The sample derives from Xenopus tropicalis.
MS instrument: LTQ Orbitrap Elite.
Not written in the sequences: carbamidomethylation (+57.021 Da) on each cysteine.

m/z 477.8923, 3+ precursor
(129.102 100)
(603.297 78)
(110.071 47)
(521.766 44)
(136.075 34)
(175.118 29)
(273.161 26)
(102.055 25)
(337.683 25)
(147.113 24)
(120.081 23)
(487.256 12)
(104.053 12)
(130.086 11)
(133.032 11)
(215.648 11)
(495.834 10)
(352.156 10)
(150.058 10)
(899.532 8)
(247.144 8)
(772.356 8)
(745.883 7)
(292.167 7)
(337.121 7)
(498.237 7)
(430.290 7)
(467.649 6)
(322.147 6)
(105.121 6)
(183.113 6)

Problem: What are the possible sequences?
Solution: KYS(+79.97)ALDEDRVR [very high]

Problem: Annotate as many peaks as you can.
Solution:
603.297  y10-H3PO4++
521.766  y9-H3PO4++
136.075  Y immonium
175.118  y1
273.161  y4++
102.055  E immonium
337.683  y5++
487.256  y8++
215.648  y3++
772.356  y6-NH3
292.167  b2
430.290  y3
322.147  b5++

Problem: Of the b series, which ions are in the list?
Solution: b2 and b5.

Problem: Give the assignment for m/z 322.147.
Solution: The peak at m/z 322.147 comes from b5++, that is, the first 5 residues (KYSAL), charge 2+.

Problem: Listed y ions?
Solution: y1, y3, y4, y5 and y8.